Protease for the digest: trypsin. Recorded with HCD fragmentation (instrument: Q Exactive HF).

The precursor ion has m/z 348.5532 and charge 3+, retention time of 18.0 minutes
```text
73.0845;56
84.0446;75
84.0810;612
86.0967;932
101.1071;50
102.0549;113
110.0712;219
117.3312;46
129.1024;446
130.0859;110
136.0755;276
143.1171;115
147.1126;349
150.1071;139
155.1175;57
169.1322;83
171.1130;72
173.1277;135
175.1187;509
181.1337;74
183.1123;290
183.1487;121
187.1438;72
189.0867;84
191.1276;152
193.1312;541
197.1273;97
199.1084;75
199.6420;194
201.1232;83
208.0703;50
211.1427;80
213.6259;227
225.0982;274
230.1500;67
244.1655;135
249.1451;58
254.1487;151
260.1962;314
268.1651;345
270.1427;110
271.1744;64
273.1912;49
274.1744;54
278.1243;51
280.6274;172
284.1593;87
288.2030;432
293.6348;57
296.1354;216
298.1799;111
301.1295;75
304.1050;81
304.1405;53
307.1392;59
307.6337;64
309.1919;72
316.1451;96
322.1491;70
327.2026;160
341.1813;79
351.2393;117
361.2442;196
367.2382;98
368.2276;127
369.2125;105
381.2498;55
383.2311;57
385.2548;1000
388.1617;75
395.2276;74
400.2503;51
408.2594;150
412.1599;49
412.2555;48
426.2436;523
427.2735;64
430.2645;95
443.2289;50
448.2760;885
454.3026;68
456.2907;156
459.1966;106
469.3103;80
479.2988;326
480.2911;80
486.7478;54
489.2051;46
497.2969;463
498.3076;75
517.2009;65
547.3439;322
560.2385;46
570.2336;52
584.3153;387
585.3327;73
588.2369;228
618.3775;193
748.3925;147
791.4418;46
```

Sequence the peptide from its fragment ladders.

Neutral mass 1042.638 Da (precursor m/z 348.5532, 3+).

y ions: C-terminus first, starting mass water plus a proton (19.018):
y1 147.1126: +128.0948 = K
y2 260.1962: +113.0836 = L/I
y3 361.2442: +101.0480 = T
y4 448.2760: +87.0318 = S
y5 547.3439: +99.0679 = V
y6 618.3775: +71.0336 = A
Interval from the last y ion to the full peptide (MH+): 425.27 = a gap of unknown composition

b series, read from the N-terminus, beginning at a proton (1.007):
b2 230.1500: +229.1427 = a mass that would fit K + T
b3 327.2026: +97.0526 = P

The complement of y 618.3775 lies 99.07 from b 327.2026: V

Combined: <gap 229.1427>PVAVSTLK. These steps give only the mass of each gap. L stands for leucine or isoleucine, which have the same mass.

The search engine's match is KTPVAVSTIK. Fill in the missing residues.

- KT: calculated 229.143, observed 229.1427
Whole peptide: calculated 1042.639 Da, measured 1042.638.

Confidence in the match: secure, 98%
Interpreted peaks:
- Imm-K-NH3, 84.0810
- Imm-L/I, 86.0967
- a1+, 101.1071
- y1-H2O+, 129.1024
- y1-NH3+, 130.0859
- y1+, 147.1126
- b2+, 230.1500
- y2+, 260.1962
- PVA internal, 268.1651
- y5++, 274.1744
- b3-H2O+, 309.1919
- b3+, 327.2026
- y3+, 361.2442
- TPVA internal, 369.2125
- b4-H2O+, 408.2594
- y4-H2O+, 430.2645
- y4+, 448.2760
- b5-H2O+, 479.2988
- y5+, 547.3439
- y6+, 618.3775
Another precursor seems to contribute: ASHYEAPIR (3+, m/z 348.51): y1+ 175.1187, y2+ 288.2030, b3+ 296.1354, y3+ 385.2548, y4+ 456.2907, b4+ 459.1966, y5+ 585.3327, b5+ 588.2369, y6+ 748.3925